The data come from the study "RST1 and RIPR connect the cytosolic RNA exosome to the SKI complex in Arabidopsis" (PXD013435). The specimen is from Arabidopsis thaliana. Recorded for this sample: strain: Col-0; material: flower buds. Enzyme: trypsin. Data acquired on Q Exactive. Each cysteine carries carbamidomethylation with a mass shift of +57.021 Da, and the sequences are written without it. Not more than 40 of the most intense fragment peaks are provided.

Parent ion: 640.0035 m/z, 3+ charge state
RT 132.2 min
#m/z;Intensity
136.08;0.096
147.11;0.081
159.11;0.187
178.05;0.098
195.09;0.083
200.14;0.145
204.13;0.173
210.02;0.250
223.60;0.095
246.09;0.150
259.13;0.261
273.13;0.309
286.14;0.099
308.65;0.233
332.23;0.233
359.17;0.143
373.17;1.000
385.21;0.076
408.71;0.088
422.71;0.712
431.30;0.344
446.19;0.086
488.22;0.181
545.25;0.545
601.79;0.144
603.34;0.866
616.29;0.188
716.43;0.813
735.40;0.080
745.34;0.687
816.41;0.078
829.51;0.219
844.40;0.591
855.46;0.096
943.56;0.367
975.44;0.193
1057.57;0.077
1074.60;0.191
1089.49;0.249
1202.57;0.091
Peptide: HGHNVAEVMNLIGDVKGK
Match probability: 99%
Other contenders: nothing close
Formula: C82H136N26O25S; Theoretical neutral mass: 1916.9891 Da; Explained intensity: 83%; Bond coverage: 14 of 17; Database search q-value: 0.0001
Peaks accounted for: {"y1": 147.11, "b2": 195.09, "y2": 204.13, "b4^2+": 223.60, "internal MN": 246.09, "b5^2+": 273.13, "internal IGD": 286.14, "b6^2+": 308.65, "y3": 332.23, "internal MNL": 359.17, "b7^2+": 373.17, "internal IGDV": 385.21, "b8^2+": 422.71, "y4": 431.30, "b4": 446.19, "b9^2+": 488.22, "b11^2+": 601.79, "y6": 603.34, "b6": 616.29, "y7": 716.43, "b7": 745.34, "a8": 816.41, "y8": 829.51, "b8": 844.40, "y9": 943.56, "b9": 975.44, "y10-17": 1057.57, "y10": 1074.60, "b10": 1089.49, "b11": 1202.57}